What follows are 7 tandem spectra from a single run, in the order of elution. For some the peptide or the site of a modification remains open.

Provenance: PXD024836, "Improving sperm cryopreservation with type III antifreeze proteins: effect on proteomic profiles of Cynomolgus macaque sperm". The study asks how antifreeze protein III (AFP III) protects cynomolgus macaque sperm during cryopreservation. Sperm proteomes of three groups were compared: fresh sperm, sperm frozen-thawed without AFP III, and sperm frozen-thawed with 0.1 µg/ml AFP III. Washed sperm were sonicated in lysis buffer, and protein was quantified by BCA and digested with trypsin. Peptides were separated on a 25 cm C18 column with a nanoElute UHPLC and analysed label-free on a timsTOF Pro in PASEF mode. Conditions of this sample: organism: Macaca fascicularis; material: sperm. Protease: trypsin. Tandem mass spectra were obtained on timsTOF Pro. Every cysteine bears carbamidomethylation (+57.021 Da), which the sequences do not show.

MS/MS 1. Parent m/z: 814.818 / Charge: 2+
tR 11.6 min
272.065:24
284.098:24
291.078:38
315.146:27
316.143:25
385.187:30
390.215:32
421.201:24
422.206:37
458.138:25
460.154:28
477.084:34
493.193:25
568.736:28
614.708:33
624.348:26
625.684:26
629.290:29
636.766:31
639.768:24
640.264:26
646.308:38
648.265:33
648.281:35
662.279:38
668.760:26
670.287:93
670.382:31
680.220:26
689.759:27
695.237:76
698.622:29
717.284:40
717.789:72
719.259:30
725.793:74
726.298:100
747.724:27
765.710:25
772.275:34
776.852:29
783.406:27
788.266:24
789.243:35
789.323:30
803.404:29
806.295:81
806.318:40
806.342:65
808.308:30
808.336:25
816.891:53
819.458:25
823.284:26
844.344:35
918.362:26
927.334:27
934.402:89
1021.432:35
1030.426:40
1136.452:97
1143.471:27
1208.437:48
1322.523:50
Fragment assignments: y(3) +WQC (493.19); y(5) +SD (695.24); y(6) +Q (823.28); y(9) +PQC (1208.44); y(10)++ +K (668.76); b(3) +YEK (421.20); b(5) +PQ (646.31); b(6) +C (806.34); b(7) +Q (934.40); b(8) +S (1021.43); b(9) +D (1136.45); b(9)++ (568.74); b(10) +W (1322.52); b(11)++ +Q (725.79); b(5)-NH3 (629.29); b(6)-NH3 (789.32); b(11)-NH3++ (717.28); precursor-NH3++ (806.32); b(11)++ M+1 (726.30)
Possible peptides: {"YEKPQCQSDWQC": 0.99}
Observed mass: 1627.621 Da

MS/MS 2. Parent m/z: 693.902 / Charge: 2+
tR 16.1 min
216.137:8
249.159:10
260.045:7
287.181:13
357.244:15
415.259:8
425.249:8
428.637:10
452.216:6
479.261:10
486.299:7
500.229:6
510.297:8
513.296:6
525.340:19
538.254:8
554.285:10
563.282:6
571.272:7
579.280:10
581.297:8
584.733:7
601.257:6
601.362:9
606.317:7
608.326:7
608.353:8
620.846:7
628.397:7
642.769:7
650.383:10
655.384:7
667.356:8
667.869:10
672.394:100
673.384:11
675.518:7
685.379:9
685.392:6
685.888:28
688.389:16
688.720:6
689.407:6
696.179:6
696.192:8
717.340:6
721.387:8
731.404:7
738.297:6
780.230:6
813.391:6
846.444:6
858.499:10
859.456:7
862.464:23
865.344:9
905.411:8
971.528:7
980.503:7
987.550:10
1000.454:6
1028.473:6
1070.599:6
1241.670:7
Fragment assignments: y(3) +PLK (357.24); y(5) +PA (525.34); y(6) +Y (688.39); y(8) +GL (858.50); y(11)++ +QTK (608.35); b(7) (862.46); b(11)++ (620.85); y(10)-NH3 (1070.60); precursor-NH3++ (685.39)
Possible peptides: {"K(carb)QTKGLYPAPLK": 0.25, "KQTK(carb)GLYPAPLK": 0.15, "another sequence or form": 0.60}
Positional isomers that this scan does not fully resolve.
Observed mass: 1385.789 Da

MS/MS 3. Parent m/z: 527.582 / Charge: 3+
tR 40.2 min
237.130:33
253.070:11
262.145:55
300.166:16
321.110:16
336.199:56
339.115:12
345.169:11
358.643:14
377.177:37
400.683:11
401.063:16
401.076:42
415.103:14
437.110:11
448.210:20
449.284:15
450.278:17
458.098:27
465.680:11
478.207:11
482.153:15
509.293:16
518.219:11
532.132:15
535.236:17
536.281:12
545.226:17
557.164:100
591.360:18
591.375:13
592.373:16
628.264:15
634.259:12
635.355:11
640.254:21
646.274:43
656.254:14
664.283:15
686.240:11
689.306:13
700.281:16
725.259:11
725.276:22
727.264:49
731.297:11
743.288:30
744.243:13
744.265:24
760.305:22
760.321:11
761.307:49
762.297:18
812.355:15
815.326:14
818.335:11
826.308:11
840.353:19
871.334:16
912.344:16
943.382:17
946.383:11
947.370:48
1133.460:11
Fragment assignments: y(2) +SR (262.15); y(3) +D (377.18); y(4) +A (448.21); y(5) +S (535.24); y(6) +E(-h2o) (646.27); y(7) +N (760.32); y(8) +W (946.38); b(2) +VH (237.13); b(3) +V (336.20); b(4) +L (449.28); b(5) +W (635.36); y(5)-NH3 (518.22); y(6)-H2O (628.26); y(7)-NH3 (743.29)
Possible peptides: {"VHVLWWNE(-h2o)SADSR": 0.85, "another sequence or form": 0.15}
Observed mass: 1579.724 Da

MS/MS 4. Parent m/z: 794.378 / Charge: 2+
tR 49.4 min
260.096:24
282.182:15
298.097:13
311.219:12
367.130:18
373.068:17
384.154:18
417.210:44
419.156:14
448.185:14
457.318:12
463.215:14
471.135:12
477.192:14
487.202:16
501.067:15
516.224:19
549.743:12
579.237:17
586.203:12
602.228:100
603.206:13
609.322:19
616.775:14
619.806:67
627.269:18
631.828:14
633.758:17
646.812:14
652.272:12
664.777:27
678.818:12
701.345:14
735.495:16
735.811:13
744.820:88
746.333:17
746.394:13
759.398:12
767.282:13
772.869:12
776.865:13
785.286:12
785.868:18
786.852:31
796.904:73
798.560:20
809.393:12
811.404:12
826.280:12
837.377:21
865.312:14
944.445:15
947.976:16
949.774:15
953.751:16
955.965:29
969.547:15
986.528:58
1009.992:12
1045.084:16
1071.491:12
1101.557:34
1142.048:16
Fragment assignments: y(9) (986.53); y(10) +D (1101.56); y(11)++ +H (619.81); y(12)++ +Y (701.35); b(3) +WYH (487.20); b(4) +D (602.23); b(11)++ (664.78); precursor-NH3++ (785.87)
Possible peptides: {"WYHDPACTTPVLK": 0.75, "another sequence or form": 0.25}
Observed mass: 1586.741 Da

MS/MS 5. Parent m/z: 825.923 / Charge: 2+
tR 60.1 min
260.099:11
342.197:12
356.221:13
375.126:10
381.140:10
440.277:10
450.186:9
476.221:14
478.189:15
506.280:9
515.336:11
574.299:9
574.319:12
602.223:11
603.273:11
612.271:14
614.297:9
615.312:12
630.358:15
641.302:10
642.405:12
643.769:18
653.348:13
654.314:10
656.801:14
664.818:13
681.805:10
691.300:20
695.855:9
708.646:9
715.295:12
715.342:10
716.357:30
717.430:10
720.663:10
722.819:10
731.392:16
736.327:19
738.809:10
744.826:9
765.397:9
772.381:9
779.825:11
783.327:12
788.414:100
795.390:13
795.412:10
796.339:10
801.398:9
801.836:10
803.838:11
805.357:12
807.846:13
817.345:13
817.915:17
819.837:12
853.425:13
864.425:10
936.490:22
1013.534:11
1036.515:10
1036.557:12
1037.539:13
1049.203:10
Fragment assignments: y(4) (515.34); y(5) +N(deam) (630.36); y(6) +T (731.39); y(7) +G (788.41); y(9) +TF (1036.56); b(3) +LLE (356.22); b(5) +MQ (615.31); b(6) +T (716.36); y(10)-NH3++ (574.30)
Possible peptides: {"LLEMQTFGTN(deam)NLLR": 0.80, "LLEMQTFGTNN(deam)LLR": 0.15}
Positional isomers that this scan does not fully resolve.
Observed mass: 1649.831 Da

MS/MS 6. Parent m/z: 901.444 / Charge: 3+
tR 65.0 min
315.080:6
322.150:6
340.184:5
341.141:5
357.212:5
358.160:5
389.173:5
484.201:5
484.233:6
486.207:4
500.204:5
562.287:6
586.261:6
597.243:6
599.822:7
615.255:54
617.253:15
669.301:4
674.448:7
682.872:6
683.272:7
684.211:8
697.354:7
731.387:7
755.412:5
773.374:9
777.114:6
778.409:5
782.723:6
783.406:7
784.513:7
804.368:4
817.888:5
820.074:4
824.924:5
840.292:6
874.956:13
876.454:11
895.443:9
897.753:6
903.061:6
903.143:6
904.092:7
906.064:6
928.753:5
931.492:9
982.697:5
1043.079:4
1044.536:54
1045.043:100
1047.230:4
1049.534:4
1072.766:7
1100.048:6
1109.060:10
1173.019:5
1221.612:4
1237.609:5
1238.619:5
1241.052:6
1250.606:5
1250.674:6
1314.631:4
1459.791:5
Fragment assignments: y(5) (562.29); y(13) (1459.79); y(16)++ +TST (874.96); y(17)++ +L (931.49); y(19)++ +PE (1044.54); y(20)++ +E (1109.06); y(22)++ +EQ (1237.61); b(3) +VEE (358.16); b(4) +Q (486.21); b(5) +E (615.26); y(20)-H2O++ (1100.05); b(5)-H2O (597.24); precursor-H2O+++ (895.44); PEL internal (340.18); IKN(deam) internal (357.21); EQEP internal (484.20); y(19)++ M+1 (1045.04)
Possible peptides: {"VEEQEPELTSTPNFVVEVIKN(deam)DGK": 0.70, "VEEQEPELTSTPN(deam)FVVEVIKNDGK": 0.15, "another sequence or form": 0.15}
Positional isomers that this scan does not fully resolve.
Observed mass: 2701.310 Da

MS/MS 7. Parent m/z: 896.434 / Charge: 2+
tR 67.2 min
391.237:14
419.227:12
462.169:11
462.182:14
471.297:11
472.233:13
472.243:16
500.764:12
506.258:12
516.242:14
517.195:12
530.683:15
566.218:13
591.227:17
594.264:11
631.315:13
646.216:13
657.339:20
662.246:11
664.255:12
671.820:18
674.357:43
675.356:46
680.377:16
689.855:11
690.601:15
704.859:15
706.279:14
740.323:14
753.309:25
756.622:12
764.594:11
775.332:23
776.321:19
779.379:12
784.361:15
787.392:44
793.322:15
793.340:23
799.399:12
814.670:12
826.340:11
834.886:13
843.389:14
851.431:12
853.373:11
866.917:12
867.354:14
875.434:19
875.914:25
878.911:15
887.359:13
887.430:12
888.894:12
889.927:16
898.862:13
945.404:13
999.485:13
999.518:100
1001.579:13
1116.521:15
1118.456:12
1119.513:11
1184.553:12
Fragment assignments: y(6) (674.36); y(9) +PLD (999.52); b(4) (566.22); b(6) +NL (793.34); y(6)-NH3 (657.34); y(13)-H2O++ (787.39); b(5)-H2O (662.25); b(6)-H2O (775.33); b(6)-NH3 (776.32); precursor-H2O++ (887.43)
Possible peptides: {"EAW(ox)YNLPLDPASPFR": 0.35, "another sequence or form": 0.65}
Observed mass: 1790.853 Da